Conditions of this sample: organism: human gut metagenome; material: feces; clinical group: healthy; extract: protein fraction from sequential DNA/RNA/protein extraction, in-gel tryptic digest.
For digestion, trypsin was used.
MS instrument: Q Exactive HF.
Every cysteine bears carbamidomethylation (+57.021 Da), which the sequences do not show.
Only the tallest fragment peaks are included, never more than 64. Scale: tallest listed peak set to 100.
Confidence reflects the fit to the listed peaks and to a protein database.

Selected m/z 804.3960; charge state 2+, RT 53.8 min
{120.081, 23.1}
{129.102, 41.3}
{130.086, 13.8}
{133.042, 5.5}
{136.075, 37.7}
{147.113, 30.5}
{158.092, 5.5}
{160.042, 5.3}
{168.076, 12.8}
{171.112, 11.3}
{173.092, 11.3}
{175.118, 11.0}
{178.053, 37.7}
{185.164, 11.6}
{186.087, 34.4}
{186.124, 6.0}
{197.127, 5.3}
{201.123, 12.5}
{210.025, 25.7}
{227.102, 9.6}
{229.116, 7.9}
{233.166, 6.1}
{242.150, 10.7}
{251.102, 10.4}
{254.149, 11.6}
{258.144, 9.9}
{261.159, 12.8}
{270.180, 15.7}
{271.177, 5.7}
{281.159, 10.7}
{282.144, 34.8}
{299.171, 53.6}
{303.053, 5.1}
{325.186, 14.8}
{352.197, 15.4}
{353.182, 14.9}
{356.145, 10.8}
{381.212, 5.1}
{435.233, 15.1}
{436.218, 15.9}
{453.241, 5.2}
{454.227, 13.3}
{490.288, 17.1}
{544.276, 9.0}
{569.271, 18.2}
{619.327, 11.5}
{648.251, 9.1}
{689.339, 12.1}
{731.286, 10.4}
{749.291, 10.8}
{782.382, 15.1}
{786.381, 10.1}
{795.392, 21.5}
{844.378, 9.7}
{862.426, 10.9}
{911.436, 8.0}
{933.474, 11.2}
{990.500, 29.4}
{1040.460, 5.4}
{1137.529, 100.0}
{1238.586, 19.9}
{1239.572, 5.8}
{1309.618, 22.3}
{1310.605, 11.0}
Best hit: QGLATPEEYETLEK
Reliability: firm, 99%
Other contenders: n/a
Mods: none
Elemental formula: C70H110N16O27
Calculated mass: 1606.7726 Da
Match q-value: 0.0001
Precursor neutral mass: 1606.777 Da
Fragment ions: y1 (147.113) | y4 (490.288) | y5 (619.327) | y6 (782.382) | y7 (911.436) | y9 (1137.529) | y9^2+ (569.271) | y10 (1238.586) | y11 (1309.618) | b2 (186.087) | b3 (299.171) | y1-H2O (129.102) | y1-NH3 (130.086) | y2-H2O (258.144) | b2-H2O (168.076) | b3-H2O (281.159) | b3-NH3 (282.144) | b4-H2O (352.197) | b4-NH3 (353.182) | b5-H2O (453.241) | b5-NH3 (454.227) | a2 (158.092) | a3 (271.177) | parent-H2O^2+ (795.392) | internal GL (171.112) | internal AT (173.092) | internal PE (227.102) | internal GLA (242.150) | internal PEE (356.145) | internal PEEYE (648.251) | Y immonium (136.075)